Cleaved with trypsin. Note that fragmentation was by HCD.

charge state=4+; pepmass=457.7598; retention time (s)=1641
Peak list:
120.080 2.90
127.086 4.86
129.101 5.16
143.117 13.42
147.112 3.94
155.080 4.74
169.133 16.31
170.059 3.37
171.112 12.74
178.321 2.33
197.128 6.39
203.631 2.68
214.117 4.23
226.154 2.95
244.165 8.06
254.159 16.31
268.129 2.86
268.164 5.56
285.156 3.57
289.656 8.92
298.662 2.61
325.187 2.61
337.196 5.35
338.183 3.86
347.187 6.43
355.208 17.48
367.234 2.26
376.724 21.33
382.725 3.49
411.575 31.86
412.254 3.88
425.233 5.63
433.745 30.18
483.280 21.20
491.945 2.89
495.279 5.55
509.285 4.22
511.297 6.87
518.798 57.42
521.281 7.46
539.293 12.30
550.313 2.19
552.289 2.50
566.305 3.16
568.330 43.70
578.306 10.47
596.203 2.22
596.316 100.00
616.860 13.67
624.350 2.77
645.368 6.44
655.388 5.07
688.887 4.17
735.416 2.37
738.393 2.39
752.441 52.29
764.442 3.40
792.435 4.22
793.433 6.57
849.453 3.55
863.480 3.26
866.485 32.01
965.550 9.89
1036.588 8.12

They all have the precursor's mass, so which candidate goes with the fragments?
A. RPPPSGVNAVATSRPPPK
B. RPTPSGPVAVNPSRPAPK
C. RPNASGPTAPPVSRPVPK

Answer: B (RPTPSGPVAVNPSRPAPK).

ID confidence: very high, 99%
Peak labels: y1 +K at 147.112, y2 +P at 244.165, y4 +PA at 412.254, y6 +SR at 655.388, y7 +P at 752.441, y7 2+ at 376.724, y8 +N at 866.485, y8 2+ at 433.745, y9 +V at 965.550, y9 2+ at 483.280, y10 +A at 1036.588, y10 2+ at 518.798, y11 2+ +V at 568.330, y12 2+ +P at 616.860, y12 3+ at 411.575, y13 2+ +G at 645.368, y14 2+ +S at 688.887, y15 3+ +P at 491.945, b2 +RP at 254.159, b3 +T at 355.208, b5 +PS at 539.293, b6 +G at 596.316, b6 2+ at 298.662, b7 2+ +P at 347.187, b8 +V at 792.435, b9 +A at 863.480, y1-H2O at 129.101, y2-H2O at 226.154, y7-NH3 at 735.416, y8-NH3 at 849.453, y8-NH3 2+ at 425.233, b3-H2O at 337.196, b3-NH3 at 338.183, b5-H2O at 521.281, b6-H2O at 578.306, b6-H2O 2+ at 289.656, a5 at 511.297, a8 at 764.442, int GP-CO at 127.086, int VA-CO at 143.117, int GP at 155.080, int PV-CO at 169.133, int VA at 171.112, int PV at 197.128, int VN at 214.117, int PVA at 268.164, int AVN at 285.156, int GPVA at 325.187, int PVAV at 367.234, int PSRPA at 509.285